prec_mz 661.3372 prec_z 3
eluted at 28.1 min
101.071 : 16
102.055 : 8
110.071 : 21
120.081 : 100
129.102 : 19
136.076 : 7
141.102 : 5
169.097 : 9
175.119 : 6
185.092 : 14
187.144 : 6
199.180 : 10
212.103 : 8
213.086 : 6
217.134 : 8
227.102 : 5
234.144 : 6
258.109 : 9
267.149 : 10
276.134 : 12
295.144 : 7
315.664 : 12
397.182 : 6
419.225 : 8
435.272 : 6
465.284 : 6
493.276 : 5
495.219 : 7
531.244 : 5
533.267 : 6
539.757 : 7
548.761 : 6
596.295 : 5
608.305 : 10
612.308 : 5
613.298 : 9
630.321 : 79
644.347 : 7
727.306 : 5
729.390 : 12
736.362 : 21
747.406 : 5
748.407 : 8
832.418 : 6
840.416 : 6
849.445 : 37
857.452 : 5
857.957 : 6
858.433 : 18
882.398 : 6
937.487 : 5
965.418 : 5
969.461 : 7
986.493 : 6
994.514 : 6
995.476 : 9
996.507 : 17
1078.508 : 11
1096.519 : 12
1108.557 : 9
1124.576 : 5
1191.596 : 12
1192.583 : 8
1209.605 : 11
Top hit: DPPANIQLFQEVPNGQSK, 99%
PTMs: none
Calculated monoisotopic mass: 1980.9905 Da
Backbone bonds with an ion: 12 of 17
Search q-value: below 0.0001
Order not fixed by the main ion series: D1-P2, P3-N5, G15-Q16, S17-K18
Assigned peaks: 101.071 is imm(Q), 102.055 is imm(E), 120.081 is imm(F), 129.102 is y1-H2O, 141.102 is int PA-CO, 169.097 is int PA, 185.092 is a2, 212.103 is int PN, 213.086 is b2, 234.144 is y2, 258.109 is int QE, 276.134 is int FQ, 315.664 is y6^2, 397.182 is int PNGQ, 419.225 is y4, 493.276 is int PPANI, 495.219 is b5, 533.267 is y5, 608.305 is b6, 612.308 is y6-H2O, 613.298 is y6-NH3, 630.321 is y6, 729.390 is y7, 736.362 is b7, 832.418 is b8-NH3, 840.416 is y8-H2O, 849.445 is b8, 858.433 is y8, 969.461 is y9-NH3, 986.493 is y9, 996.507 is b9, 1124.576 is b10

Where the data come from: The protein sample was treated with trypsin for digestion. What were the spectra measured on? Orbitrap Exploris 480.